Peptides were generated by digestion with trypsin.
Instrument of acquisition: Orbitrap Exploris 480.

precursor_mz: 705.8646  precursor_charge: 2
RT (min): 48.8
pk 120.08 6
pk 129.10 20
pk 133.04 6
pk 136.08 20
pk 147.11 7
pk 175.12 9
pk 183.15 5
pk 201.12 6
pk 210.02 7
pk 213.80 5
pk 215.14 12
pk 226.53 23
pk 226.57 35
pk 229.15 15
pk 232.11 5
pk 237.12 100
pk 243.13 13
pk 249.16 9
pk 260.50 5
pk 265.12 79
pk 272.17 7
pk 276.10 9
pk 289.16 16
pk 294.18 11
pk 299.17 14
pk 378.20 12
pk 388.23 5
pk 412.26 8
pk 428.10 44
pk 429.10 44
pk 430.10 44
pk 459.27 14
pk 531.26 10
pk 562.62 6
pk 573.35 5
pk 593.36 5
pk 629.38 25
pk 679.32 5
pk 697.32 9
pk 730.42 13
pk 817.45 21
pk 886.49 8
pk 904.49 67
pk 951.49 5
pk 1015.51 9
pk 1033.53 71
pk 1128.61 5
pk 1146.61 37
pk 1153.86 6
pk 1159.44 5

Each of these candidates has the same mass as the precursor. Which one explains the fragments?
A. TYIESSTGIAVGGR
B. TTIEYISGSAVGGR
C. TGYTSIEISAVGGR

Final answer: A, TYIESSTGIAVGGR. Series b and y, matched ions: 12 for A, 4 for B and 4 for C.

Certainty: almost certain
Fragment matches: [(136.08, "imm(Y)"), (175.12, "y1"), (215.14, "internal IE-CO"), (237.12, "a2"), (243.13, "internal IE"), (265.12, "b2"), (289.16, "y3"), (378.20, "b3"), (388.23, "y4"), (459.27, "y5"), (629.38, "y7"), (730.42, "y8"), (817.45, "y9"), (904.49, "y10"), (1033.53, "y11"), (1128.61, "y12-H2O"), (1146.61, "y12")]